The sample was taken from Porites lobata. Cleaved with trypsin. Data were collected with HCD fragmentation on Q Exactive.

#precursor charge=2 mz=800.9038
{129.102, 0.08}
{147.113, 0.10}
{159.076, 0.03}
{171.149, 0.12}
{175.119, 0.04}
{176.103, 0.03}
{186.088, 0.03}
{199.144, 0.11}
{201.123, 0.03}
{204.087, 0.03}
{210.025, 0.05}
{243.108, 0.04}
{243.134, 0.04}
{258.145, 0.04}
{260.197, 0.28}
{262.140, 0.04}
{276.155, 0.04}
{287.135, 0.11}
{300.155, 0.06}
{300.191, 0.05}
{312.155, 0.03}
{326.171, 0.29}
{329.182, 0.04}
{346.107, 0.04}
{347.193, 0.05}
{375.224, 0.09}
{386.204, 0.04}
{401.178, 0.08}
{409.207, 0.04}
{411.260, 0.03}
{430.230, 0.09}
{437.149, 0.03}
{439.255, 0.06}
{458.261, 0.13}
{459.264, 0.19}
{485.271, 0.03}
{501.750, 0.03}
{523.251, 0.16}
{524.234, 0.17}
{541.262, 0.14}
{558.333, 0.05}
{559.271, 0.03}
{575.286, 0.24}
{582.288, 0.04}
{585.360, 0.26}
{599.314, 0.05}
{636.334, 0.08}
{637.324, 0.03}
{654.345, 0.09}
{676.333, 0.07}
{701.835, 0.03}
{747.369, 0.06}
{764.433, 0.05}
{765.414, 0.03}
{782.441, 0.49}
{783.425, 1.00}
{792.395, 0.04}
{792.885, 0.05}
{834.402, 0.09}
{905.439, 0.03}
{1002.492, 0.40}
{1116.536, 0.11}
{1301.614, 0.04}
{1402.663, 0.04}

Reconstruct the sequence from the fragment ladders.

The 2+ precursor ion, m/z 800.9038, has neutral mass 1599.793 Da.

y ions: C-terminus first, starting mass water plus a proton (19.018):
y1 147.113: +128.095 = K
y2 276.155: +129.042 = E
y3 347.193: +71.038 = A
y5 575.286: +228.093 = a gap, perhaps D + L/I, or E + V, or M + P, or N + N
y6 676.333: +101.047 = T
y7 747.369: +71.036 = A
y8 834.402: +87.033 = S
y9 905.439: +71.037 = A
y10 1002.492: +97.053 = P
y11 1116.536: +114.044 = N
y13 1301.614: +185.078 = a gap, perhaps A + N, or G + Q
y14 1402.663: +101.049 = T
Step from the last y ion to MH+: 198.14 = a gap consistent with V + V

b series, read from the N-terminus, beginning at a proton (1.007):
b2 199.144: +198.137 = a gap consistent with V + V
b3 300.191: +101.047 = T
b5 485.271: +185.080 = a gap, perhaps A + N, or G + Q
b6 599.314: +114.043 = N

So far the sequence reads <gap 198.137>T<gap 185.080>NPASAT<gap 228.093>AEK, with masses in place of the unread parts.

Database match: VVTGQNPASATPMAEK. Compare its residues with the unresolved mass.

198.137 = VV (calculated 198.137)
185.080 = GQ (calculated 185.080)
228.093 = PM (calculated 228.093)
Its calculated mass is 1599.793 Da, and the precursor gives 1599.793.

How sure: confident
Fragment ions: y10 at 1002.49 | y5 at 575.29 | a2 at 171.15 | b2 at 199.14 | y11 at 1116.54 | int(TGQ) at 287.14 | y1 at 147.11 | y8 at 834.40 | y1-H2O at 129.10 | int(TGQN) at 401.18 | y6 at 676.33 | y7 at 747.37 | y3 at 347.19 | b6 at 599.31 | b3 at 300.19 | int(VTGQ) at 386.20 | y14 at 1402.66 | b6-NH3 at 582.29 | y2-H2O at 258.15 | y2 at 276.16 | y13 at 1301.61 | y3-H2O at 329.18 | precursor-NH3^2+ at 792.40 | y9 at 905.44 | b5 at 485.27 | y14^2+ at 701.84 | y10^2+ at 501.75